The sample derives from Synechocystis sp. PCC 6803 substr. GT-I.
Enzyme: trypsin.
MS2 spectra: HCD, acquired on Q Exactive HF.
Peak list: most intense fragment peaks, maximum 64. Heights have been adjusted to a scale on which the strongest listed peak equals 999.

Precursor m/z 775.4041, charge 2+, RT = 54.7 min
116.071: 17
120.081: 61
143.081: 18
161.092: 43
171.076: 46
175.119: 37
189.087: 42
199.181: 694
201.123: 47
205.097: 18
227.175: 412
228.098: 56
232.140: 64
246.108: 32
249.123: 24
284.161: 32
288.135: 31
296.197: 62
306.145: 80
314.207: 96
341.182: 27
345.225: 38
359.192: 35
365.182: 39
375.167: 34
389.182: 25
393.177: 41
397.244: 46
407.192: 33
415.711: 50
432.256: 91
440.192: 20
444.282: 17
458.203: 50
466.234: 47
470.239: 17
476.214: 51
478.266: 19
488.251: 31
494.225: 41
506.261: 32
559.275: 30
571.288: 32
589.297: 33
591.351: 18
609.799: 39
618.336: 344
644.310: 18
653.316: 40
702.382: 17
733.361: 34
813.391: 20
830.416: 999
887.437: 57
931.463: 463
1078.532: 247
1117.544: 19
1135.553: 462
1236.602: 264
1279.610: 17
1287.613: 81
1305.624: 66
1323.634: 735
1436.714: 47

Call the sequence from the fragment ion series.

The precursor sits at m/z 775.4041 with charge 2+, so the neutral mass is 1548.794 Da.

For the y series, read from the C-terminus and start from water plus a proton (19.018):
y1 175.119: +156.101 = R
y2 232.140: +57.021 = G
y3 345.225: +113.085 = L/I
y4 432.256: +87.031 = S
y5 618.336: +186.080 = W
y6 733.361: +115.025 = D
y7 830.416: +97.055 = P
y8 931.463: +101.047 = T
y9 1078.532: +147.069 = F
y10 1135.553: +57.021 = G
y11 1236.602: +101.049 = T
y12 1323.634: +87.032 = S
y13 1436.714: +113.080 = L/I
MH+ exceeds the last y ion by 113.09, corresponding to L/I

The b ions, taken from the N-terminus, build up from a proton (1.007):
b2 227.175: +226.168 = perhaps L/I + L/I
b3 314.207: +87.032 = S

So the match is ILSTGFTPDWSLGR, and its mass works out to 1548.794 Da. The ladders do not distinguish L from I.

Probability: 99%
Fragment ions:
- 175.12: y1
- 232.14: y2
- 345.23: y3
- 432.26: y4
- 618.34: y5
- 733.36: y6
- 830.42: y7
- 415.71: y7^2+
- 931.46: y8
- 466.23: y8^2+
- 1078.53: y9
- 1135.55: y10
- 1236.60: y11
- 1323.63: y12
- 1436.71: y13
- 227.18: b2
- 314.21: b3
- 813.39: y7-NH3
- 1117.54: y10-H2O
- 559.28: y10-H2O^2+
- 609.80: y11-H2O^2+
- 1305.62: y12-H2O
- 653.32: y12-H2O^2+
- 296.20: b3-H2O
- 397.24: b4-H2O
- 702.38: b7-H2O
- 199.18: a2
- 161.09: internal ST-CO
- 171.08: internal ST-H2O
- 189.09: internal ST
- 201.12: internal LS
- 205.10: internal GF
- 228.10: internal STG-H2O
- 246.11: internal STG
- 249.12: internal FT
- 288.14: internal TGF-H2O
- 306.15: internal TGF
- 359.19: internal LSTG
- 393.18: internal STGF
- 407.19: internal TGFT
- 120.08: F immonium